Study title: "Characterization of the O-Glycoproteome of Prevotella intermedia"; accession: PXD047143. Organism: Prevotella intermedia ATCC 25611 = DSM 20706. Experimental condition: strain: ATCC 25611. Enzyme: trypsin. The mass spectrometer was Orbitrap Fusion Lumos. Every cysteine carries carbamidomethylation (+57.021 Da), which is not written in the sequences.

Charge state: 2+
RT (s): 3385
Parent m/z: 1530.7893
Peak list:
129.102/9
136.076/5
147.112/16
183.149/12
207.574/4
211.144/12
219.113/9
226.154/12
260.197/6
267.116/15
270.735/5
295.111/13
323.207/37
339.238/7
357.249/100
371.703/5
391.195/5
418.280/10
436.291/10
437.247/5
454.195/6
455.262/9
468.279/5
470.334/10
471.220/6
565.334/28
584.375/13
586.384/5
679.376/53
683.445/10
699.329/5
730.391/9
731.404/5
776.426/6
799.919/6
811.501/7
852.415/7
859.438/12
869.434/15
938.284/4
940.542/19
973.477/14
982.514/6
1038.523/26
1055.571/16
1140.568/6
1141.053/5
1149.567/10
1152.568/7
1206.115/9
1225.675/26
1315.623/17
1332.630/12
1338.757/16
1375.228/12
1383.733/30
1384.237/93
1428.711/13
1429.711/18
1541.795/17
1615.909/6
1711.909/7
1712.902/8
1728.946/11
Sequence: YMPPKLENPFDNYIIGLDEGAVNIPLK
Estimated probability: 50%
Could also be: YMPPKLENPFDNYILGLDEGAVNIPLK 50%
Observed mass: 3059.564 Da
Labelled peaks, taking the likeliest candidate:
mz,ion
129.102,y1-18
136.076,immonium Y
147.112,y1
183.149,IP-28 internal
211.144,IP internal
226.154,PK internal
260.197,y2
267.116,a2
295.111,b2
323.207,PPK internal
339.238,y3-18
357.249,y3
391.195,NYI internal
436.291,PPKL internal
468.279,PKLE internal
470.334,y4
565.334,PPKLE internal
584.375,y5
679.376,PPKLEN internal
683.445,y6
730.391,b6
811.501,y8
859.438,b7
940.542,y9
973.477,b8
1055.571,y10
1225.675,y12
1332.630,b11
1338.757,y13
1375.228,y25-17^2
1383.733,y25^2
1384.237,y25^2 iso1
1711.909,y16-17
1712.902,y16-17 iso1
1728.946,y16